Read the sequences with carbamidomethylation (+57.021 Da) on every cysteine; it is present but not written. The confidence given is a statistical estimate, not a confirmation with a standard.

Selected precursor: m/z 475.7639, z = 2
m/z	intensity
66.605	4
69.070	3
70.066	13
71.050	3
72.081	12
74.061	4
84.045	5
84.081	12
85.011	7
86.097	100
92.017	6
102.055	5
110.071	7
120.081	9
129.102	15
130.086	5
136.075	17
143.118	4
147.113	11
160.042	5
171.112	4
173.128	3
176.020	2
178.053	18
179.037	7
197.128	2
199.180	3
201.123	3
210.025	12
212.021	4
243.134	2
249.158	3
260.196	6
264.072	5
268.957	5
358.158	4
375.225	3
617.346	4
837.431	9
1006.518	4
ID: IGYIEDLK (fairly confident)
Mods: none | Precursor error: +1.3 ppm | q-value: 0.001 | From protein: Plasminogen activator inhibitor 2 (SERPINB2, P05120) | Protein's organism: Homo sapiens | Measured neutral mass: 949.513 Da | Specificity: one end was not made by the enzyme
Marked peaks: y1 +K = 147.113, y2 +L = 260.196, y3 +D = 375.225, y5 +IE = 617.346, y7 +GY = 837.431, b2 +IG = 171.112, y1-H2O = 129.102, y1-NH3 = 130.086, a2 = 143.118, int IE = 243.134, int IED = 358.158, Imm-E-H2O = 84.045, Imm-K-NH3 = 84.081, Imm-L/I = 86.097, Imm-E = 102.055, Imm-Y = 136.075

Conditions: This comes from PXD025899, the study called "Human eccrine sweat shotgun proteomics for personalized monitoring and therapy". Sample: Homo sapiens. Recorded for this sample: material: eccrine sweat; clinical group: healthy. The protein sample was treated with trypsin for digestion. Data were collected on Q Exactive Plus. Charge deconvolution was applied to those fragments whose charge was readable.